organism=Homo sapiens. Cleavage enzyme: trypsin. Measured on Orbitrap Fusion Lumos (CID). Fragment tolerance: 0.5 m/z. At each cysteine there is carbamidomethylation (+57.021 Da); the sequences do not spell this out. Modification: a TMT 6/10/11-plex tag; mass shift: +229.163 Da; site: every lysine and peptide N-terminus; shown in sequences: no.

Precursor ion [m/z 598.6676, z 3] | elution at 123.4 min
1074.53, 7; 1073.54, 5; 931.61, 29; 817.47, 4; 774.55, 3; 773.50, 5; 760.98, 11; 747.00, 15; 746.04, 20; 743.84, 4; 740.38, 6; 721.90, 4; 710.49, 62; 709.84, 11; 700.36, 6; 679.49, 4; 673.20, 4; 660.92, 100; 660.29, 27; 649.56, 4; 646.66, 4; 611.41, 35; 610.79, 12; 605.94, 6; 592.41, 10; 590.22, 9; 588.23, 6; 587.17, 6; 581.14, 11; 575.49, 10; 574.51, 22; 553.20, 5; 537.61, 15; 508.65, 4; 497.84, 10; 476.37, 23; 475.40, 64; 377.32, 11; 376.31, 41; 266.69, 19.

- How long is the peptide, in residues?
  Peptide length = 13 residues.

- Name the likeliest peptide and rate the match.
  M(ox)LGPEGGEGFVVK
Confidence in the match: high

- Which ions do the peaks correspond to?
  y1 = 376.31, y2 = 475.40, y2 iso1 = 476.37, b9++ = 537.61, y3 = 574.51, y3 iso1 = 575.49, b10++ = 610.79, b11++ = 660.29, b12++ or y12++ = 709.84, b5 = 773.50, b5 iso1 = 774.55, b9 = 1073.54